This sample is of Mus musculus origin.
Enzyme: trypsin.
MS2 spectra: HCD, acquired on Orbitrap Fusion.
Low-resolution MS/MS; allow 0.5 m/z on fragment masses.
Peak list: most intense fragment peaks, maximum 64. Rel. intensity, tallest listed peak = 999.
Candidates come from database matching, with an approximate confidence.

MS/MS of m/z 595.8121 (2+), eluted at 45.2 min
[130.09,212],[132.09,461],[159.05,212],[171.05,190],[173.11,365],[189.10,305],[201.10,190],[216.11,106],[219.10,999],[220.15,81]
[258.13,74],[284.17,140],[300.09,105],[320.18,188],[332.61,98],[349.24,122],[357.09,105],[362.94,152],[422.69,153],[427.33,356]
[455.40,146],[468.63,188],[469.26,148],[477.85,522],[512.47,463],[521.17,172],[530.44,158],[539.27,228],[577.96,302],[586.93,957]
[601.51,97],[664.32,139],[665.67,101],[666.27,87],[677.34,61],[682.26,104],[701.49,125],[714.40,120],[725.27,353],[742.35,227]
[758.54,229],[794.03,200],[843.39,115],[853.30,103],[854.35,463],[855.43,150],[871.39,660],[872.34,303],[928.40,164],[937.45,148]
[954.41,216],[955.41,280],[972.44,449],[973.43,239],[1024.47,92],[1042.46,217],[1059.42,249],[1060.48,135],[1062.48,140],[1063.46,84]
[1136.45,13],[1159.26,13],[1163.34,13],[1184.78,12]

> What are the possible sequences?
  QSARLWETSI, 0.99

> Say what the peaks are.
y2 at 219.10 | precursor-H2O++ at 586.93 | b7 at 871.39 | b7-NH3 at 854.35 | y1 at 132.09 | b8 at 972.44 | b7 isotope at 872.34 | b8-NH3 at 955.41 | b9 at 1059.42 | b8 isotope at 973.43 | b5-NH3 at 539.27 | b6 at 742.35 | b9-NH3 at 1042.46 | b8-H2O at 954.41 | imm(W) at 159.05 | y2-H2O at 201.10 | y3 at 320.18 | b9++ at 530.44 | b7-NH3 isotope at 855.43 | y9 at 1062.48 | b9 isotope at 1060.48 | a6 at 714.40 | a7 at 843.39 | b2 at 216.11 | b7-H2O at 853.30 | y9 isotope at 1063.46

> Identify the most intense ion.
Peak at m/z 219.10, assigned y2: the last 2 residues (SI), charge 1+.

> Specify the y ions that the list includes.
y1, y2, y3 and y9.